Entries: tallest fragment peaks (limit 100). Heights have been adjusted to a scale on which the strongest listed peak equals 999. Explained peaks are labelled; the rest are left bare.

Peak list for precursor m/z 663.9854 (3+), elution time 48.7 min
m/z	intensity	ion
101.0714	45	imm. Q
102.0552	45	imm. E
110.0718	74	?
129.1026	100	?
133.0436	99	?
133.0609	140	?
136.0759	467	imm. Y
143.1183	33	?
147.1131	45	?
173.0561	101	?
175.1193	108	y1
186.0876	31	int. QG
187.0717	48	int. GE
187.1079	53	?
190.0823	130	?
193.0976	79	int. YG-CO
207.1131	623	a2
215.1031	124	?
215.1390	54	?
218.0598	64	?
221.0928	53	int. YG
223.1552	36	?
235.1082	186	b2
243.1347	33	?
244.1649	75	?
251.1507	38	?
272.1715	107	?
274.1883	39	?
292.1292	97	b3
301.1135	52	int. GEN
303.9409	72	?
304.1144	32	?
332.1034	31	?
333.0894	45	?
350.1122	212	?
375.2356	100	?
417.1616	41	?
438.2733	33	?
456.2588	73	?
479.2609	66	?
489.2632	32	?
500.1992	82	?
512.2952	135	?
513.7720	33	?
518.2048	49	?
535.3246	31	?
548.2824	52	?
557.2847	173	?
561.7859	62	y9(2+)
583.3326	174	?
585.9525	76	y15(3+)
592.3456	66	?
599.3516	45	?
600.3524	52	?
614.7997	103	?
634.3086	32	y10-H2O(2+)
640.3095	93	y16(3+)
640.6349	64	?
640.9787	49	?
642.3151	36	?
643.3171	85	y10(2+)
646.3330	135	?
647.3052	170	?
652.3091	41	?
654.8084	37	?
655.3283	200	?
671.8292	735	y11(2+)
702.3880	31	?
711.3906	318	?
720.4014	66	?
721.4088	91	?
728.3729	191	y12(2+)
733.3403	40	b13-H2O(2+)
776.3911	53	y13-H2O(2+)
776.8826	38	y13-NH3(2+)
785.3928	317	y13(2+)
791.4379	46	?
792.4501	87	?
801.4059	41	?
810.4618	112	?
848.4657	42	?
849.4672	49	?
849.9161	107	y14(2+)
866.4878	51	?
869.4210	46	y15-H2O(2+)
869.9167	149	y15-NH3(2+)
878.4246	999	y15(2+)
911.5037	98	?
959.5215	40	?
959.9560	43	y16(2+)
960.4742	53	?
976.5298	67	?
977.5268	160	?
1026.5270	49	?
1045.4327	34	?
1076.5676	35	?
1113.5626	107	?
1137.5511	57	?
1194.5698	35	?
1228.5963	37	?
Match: AYGENIGYSEKDRFQGR (prob. 99%)
Elemental formula: C86H128N26O29
Calculated mass: 1988.9341 Da
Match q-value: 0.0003
Protein: Sodium/potassium-transporting ATPase subunit beta-1 (Atp1b1, P14094)
Residues: 279-295
Measured neutral mass: 1988.934 Da
Residues the ladder does not order: S9-G16

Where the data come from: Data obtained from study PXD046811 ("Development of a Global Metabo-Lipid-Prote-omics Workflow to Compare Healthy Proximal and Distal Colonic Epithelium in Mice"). Sample origin: Mus musculus. The sample: genotype: wild type; health: healthy. For digestion, trypsin was used. Recorded with HCD fragmentation (instrument: Q Exactive HF-X).